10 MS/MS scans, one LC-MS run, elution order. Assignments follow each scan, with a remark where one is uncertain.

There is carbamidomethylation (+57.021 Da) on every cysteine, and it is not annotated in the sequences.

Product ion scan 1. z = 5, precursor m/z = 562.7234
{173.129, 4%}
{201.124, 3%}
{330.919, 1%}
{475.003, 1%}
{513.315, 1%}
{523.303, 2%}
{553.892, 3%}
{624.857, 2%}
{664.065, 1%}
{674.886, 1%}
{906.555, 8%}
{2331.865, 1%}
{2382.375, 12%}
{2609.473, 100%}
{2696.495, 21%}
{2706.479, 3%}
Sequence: LSPEHQKAQQRKESKKPPAKLQPR
Certainty: uncertain
Fragment annotation: [(173.129, "a2"), (201.124, "b2"), (513.315, "y4"), (664.065, "y17^3+"), (906.555, "y8"), (2609.473, "y22"), (2696.495, "y23")]

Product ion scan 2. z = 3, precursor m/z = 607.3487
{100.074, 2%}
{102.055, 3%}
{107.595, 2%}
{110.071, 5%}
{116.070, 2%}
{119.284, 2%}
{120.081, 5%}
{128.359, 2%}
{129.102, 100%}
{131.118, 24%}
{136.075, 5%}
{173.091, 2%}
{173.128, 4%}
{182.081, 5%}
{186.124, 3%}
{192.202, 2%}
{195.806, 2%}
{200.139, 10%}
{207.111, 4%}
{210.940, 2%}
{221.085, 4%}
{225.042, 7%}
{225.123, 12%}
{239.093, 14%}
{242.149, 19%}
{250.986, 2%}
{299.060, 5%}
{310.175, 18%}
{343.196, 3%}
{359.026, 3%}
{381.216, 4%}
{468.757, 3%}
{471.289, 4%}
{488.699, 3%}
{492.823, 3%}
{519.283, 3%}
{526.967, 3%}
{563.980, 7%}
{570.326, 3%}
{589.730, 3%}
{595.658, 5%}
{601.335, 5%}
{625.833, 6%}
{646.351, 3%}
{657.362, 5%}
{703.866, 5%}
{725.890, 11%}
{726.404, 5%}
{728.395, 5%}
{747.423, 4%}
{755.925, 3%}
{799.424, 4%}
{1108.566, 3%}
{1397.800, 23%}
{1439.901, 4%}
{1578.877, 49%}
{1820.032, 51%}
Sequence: LQKSLAAATGKQELAKY
Certainty: secure
Calculated monoisotopic mass: 1819.0203 Da | Mass error: +2.2 ppm | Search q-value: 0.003
Fragment annotation: [(102.055, "immonium E"), (136.075, "immonium Y"), (182.081, "y1"), (225.123, "b2-17"), (242.149, "b2"), (310.175, "y2"), (343.196, "int. SLAA"), (381.216, "y3"), (468.757, "y8^2+"), (519.283, "y9^2+"), (526.967, "y15^3+"), (601.335, "precursor-18^3+"), (625.833, "y12^2+"), (725.890, "y14^2+"), (747.423, "b15-17^2+"), (755.925, "b15^2+"), (1578.877, "y15")]

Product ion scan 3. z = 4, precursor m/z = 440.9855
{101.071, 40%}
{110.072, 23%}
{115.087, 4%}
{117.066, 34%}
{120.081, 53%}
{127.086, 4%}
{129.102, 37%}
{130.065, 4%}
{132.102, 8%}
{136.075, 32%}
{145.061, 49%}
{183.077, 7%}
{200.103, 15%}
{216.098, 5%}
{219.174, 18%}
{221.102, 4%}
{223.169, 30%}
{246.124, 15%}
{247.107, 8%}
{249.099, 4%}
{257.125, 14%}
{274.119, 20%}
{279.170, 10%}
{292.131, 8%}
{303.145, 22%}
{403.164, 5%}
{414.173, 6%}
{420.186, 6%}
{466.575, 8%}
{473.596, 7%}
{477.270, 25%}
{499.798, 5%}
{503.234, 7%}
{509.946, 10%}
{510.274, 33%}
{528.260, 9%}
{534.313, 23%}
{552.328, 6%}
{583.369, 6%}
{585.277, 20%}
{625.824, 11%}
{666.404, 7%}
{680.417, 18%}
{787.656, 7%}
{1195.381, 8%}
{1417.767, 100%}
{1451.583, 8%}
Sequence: SGAQYQQHGRALGKFL
Certainty: probable
Calculated monoisotopic mass: 1759.9118 Da | Mass error: +0.6 ppm | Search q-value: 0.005
Fragment annotation: [(101.071, "immonium Q"), (110.072, "immonium H"), (117.066, "a2"), (120.081, "immonium F"), (132.102, "y1"), (136.075, "immonium Y"), (145.061, "b2"), (216.098, "b3"), (257.125, "int. GAQ"), (279.170, "y2"), (420.186, "int. QYQ"), (499.798, "y9^2+"), (1417.767, "y12")]

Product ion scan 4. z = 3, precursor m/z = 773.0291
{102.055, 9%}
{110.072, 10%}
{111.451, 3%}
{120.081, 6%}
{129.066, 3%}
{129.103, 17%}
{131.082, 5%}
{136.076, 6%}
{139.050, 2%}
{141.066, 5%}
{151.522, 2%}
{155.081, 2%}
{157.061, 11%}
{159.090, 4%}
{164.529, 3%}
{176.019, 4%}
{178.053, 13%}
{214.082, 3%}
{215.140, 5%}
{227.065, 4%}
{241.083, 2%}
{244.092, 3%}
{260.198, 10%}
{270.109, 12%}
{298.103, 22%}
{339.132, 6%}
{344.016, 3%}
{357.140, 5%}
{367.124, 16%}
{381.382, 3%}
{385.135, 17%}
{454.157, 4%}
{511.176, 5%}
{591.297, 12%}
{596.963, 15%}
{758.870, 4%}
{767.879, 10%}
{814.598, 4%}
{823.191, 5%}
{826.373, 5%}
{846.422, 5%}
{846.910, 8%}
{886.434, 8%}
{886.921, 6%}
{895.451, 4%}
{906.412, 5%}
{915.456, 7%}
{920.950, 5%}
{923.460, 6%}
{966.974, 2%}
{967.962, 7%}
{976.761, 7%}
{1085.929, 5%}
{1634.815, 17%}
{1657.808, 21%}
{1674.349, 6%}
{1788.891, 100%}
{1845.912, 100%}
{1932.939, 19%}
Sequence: (pyro)-QDASSGPGTNEDLEQRQFNKL
Certainty: probable
Calculated monoisotopic mass: 2316.0618 Da | Mass error: +1.6 ppm | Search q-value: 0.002
Fragment annotation: [(102.055, "immonium E"), (120.081, "immonium F"), (155.081, "int. GP"), (227.065, "b2"), (244.092, "int. NE"), (260.198, "y2"), (270.109, "a3"), (298.103, "b3"), (357.140, "a4"), (367.124, "b4-18"), (385.135, "b4"), (454.157, "b5-18"), (511.176, "b6-18"), (758.870, "y12-17^2+"), (846.422, "y14^2+"), (886.434, "y15-17^2+"), (923.460, "y16^2+"), (966.974, "y17^2+"), (1634.815, "y13"), (1788.891, "y15"), (1845.912, "y16"), (1932.939, "y17")]

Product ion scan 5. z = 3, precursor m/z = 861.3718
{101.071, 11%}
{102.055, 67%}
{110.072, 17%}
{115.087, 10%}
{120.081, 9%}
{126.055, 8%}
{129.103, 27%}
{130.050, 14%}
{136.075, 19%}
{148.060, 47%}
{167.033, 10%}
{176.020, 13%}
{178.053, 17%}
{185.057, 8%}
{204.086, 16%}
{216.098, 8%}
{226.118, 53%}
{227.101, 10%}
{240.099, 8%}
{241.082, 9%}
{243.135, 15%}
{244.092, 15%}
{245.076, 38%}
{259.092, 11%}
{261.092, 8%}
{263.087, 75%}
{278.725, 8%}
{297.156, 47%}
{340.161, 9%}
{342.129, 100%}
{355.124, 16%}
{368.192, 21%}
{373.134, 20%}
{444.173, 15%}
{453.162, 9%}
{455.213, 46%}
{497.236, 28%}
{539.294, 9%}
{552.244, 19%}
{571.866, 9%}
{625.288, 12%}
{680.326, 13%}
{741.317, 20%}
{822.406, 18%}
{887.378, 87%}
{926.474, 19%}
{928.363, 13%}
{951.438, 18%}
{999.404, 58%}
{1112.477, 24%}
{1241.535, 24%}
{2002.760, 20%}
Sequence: EPNQTENDALEPEDLPQAAEQDE
Certainty: probable
Calculated monoisotopic mass: 2581.0940 Da | Mass error: -0.2 ppm | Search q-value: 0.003
Fragment annotation: [(101.071, "immonium Q"), (102.055, "a1"), (130.050, "y1-18"), (148.060, "y1"), (216.098, "int. EN-28"), (226.118, "int. PQ"), (227.101, "b2"), (243.135, "int. LE"), (244.092, "int. EN"), (245.076, "y2-18"), (263.087, "y2"), (297.156, "int. PQA"), (340.161, "int. PNQ"), (342.129, "int. PED"), (368.192, "int. PQAA"), (373.134, "y3-18"), (444.173, "int. AEQD"), (455.213, "int. PEDL"), (497.236, "int. PQAAE"), (552.244, "b5-18"), (680.326, "int. PEDLPQ"), (887.378, "y8"), (928.363, "b8"), (999.404, "b9"), (1112.477, "b10"), (1241.535, "b11")]

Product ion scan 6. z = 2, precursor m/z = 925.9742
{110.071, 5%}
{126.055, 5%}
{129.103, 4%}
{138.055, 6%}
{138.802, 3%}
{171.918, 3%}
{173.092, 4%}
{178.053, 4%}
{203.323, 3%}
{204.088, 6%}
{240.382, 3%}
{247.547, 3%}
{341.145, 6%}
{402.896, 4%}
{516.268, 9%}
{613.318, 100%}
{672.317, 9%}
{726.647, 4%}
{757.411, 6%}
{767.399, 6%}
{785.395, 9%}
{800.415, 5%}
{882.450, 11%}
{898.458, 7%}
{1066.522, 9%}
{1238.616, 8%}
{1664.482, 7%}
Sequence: EVEKDAIPENLPPLTAD
Certainty: probable
Calculated monoisotopic mass: 1849.9309 Da | Mass error: +1.6 ppm | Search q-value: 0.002
Fragment annotation: [(173.092, "int. TA"), (341.145, "int. PEN"), (516.268, "y5"), (613.318, "y6"), (672.317, "b6"), (767.399, "b7-18"), (785.395, "b7"), (882.450, "b8"), (1066.522, "y10"), (1238.616, "b11")]

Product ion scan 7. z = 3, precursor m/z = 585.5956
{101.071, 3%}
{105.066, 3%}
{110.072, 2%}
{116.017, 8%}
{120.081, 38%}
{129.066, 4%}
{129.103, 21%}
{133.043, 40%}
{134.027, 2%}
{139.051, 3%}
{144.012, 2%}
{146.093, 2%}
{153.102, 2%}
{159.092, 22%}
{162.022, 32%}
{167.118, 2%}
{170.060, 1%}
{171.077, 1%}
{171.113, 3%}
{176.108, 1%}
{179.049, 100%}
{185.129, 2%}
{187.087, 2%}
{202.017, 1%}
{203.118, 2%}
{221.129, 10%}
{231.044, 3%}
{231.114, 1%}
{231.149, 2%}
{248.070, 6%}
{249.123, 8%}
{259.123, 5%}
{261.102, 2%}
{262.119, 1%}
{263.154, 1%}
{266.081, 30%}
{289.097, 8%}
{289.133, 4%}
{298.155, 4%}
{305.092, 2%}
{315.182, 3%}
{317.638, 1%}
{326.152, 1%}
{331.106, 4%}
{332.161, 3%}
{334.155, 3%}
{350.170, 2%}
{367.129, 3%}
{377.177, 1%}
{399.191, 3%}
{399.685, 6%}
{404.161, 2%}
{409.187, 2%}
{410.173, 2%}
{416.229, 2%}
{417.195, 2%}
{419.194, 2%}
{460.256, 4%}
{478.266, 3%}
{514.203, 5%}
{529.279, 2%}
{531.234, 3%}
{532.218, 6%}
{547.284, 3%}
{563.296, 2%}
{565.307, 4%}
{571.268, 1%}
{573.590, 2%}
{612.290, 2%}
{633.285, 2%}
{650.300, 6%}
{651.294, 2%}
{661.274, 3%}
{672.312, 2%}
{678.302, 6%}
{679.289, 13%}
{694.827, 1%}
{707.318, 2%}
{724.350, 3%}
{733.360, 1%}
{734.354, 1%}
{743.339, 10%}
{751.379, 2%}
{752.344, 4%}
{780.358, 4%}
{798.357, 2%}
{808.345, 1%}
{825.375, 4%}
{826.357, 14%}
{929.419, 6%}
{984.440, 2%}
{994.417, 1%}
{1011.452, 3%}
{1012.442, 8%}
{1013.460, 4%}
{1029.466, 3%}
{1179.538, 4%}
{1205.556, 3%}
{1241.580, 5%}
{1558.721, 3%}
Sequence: (pyro)-QICEHILADPVETSC
Certainty: probable
Calculated monoisotopic mass: 1753.7651 Da | Mass error: -0.1 ppm | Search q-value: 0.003
Fragment annotation: [(101.071, "immonium Q"), (110.072, "immonium H"), (133.043, "immonium C(cam)"), (179.049, "y1"), (248.070, "y2-18"), (266.081, "y2"), (367.129, "y3"), (514.203, "b4"), (612.290, "y11-18^2+"), (694.827, "b12^2+"), (780.358, "b14-17^2+"), (1241.580, "y11"), (1558.721, "b14-18")]

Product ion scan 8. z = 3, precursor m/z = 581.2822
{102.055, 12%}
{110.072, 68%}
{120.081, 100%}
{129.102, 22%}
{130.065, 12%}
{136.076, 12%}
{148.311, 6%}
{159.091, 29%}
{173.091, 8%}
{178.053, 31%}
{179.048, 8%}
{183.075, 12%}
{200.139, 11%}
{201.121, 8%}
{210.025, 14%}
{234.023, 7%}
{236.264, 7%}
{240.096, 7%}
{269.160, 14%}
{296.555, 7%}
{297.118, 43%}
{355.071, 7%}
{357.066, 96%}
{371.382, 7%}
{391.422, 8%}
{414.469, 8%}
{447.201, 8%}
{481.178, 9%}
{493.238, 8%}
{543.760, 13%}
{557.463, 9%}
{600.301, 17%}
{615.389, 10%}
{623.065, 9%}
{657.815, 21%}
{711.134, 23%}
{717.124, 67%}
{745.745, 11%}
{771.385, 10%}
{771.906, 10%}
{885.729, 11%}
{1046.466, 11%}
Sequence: EANLDLTWRDMQHL
Certainty: probable
Calculated monoisotopic mass: 1740.8254 Da | Mass error: -0.3 ppm | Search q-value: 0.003
Fragment annotation: [(102.055, "a1"), (110.072, "immonium H"), (159.091, "immonium W"), (173.091, "a2"), (183.075, "b2-18"), (269.160, "y2"), (297.118, "b3-18"), (493.238, "y7^2+"), (543.760, "y8^2+"), (600.301, "y9^2+"), (657.815, "y10^2+"), (771.385, "y12^2+")]

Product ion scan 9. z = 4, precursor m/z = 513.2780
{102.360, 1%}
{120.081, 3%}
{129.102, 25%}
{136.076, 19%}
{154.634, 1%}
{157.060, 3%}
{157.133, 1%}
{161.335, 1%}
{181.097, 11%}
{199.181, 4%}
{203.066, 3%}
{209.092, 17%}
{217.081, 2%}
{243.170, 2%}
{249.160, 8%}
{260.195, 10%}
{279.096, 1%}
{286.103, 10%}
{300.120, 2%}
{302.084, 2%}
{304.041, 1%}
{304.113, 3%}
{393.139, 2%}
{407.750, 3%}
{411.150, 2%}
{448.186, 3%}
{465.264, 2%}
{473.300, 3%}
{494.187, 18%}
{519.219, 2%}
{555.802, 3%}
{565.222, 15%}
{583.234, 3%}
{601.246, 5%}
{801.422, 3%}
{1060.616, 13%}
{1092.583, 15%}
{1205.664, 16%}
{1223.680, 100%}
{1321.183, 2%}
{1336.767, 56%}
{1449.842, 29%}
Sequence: EPSDTALLYDNMKKALKL
Certainty: probable
Calculated monoisotopic mass: 2049.0816 Da | Mass error: +0.6 ppm | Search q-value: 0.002
Fragment annotation: [(136.076, "immonium Y"), (203.066, "int. SD"), (209.092, "b2-18"), (217.081, "int. DT"), (243.170, "y2-17"), (260.195, "y2"), (279.096, "int. YD"), (286.103, "int. SDT-18"), (300.120, "int. PSD"), (304.113, "int. SDT"), (393.139, "int. YDN"), (411.150, "b4-18"), (473.300, "y8^2+"), (583.234, "b6-18"), (601.246, "b6"), (1060.616, "y9"), (1205.664, "y10-18"), (1223.680, "y10"), (1336.767, "y11"), (1449.842, "y12")]

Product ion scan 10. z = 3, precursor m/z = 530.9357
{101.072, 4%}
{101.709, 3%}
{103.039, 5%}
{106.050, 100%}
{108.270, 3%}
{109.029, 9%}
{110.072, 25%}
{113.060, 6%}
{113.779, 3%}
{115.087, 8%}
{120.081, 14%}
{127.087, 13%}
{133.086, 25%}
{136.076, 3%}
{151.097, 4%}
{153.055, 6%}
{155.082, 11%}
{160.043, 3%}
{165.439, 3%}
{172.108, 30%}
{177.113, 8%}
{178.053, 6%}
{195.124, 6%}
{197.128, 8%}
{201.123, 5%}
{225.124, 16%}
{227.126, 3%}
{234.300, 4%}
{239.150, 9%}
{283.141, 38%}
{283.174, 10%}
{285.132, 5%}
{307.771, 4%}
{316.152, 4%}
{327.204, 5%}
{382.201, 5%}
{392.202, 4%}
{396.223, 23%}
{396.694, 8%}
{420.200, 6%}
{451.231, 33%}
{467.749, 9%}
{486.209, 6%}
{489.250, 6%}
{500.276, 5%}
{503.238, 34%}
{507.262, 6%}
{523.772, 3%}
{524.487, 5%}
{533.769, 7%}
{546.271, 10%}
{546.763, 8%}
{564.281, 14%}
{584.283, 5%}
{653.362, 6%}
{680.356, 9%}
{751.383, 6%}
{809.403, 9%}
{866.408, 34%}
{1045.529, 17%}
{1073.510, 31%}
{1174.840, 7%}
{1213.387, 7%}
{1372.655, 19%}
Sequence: (pyro)-QLGPQGPQHFIADLS
Certainty: probable
Calculated monoisotopic mass: 1589.7838 Da | Mass error: +0.9 ppm | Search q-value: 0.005
Fragment annotation: [(101.072, "immonium Q"), (106.050, "y1"), (110.072, "immonium H"), (120.081, "immonium F"), (197.128, "a2"), (201.123, "y2-18"), (225.124, "b2"), (283.141, "int. GPQ"), (316.152, "y3-18"), (396.223, "int. LGPQ"), (420.200, "int. GPQH"), (489.250, "b5-18"), (500.276, "y5-18"), (507.262, "b5"), (533.769, "y10-18^2+"), (546.271, "b6-18"), (564.281, "b6"), (1045.529, "a10"), (1073.510, "b10"), (1372.655, "b13")]

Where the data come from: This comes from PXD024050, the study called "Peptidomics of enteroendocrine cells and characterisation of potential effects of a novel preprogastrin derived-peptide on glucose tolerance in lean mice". Taxon: Mus musculus. The peptides were not produced by a protease digestion step. Analysis was carried out on Q Exactive.